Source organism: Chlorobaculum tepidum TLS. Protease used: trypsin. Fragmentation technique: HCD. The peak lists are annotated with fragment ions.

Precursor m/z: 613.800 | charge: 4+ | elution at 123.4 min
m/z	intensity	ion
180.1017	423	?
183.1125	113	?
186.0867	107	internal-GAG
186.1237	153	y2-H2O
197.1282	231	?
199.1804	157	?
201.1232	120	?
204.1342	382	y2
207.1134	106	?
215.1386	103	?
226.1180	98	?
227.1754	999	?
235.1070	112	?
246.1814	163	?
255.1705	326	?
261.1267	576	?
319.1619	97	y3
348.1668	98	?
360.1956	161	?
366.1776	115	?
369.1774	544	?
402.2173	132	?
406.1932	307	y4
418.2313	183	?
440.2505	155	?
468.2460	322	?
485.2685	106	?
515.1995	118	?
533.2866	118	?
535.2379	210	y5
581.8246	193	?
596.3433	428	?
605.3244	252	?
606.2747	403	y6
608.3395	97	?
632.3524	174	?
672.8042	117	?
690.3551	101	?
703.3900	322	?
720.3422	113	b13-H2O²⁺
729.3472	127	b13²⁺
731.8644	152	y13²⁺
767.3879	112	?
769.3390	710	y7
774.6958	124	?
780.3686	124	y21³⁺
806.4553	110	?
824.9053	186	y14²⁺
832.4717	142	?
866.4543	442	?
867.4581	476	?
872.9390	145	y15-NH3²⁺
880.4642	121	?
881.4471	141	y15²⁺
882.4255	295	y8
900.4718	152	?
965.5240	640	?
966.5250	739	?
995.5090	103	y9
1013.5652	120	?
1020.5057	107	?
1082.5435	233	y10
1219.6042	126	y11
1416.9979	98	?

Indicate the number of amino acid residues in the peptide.
The peptide is 22 residues long.

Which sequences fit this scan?
IGAGDNYLWKDHSLIYAESDGK
Confidence in the match: 99%
Further peaks fit a co-eluting peptide: IM(ox)VYAVNPFR (2+, m/z 613.32): b2 261.1267, b3 360.1956, y4 533.2866, y5 632.3524, y6 703.3900, y7 866.4543, y8 965.5240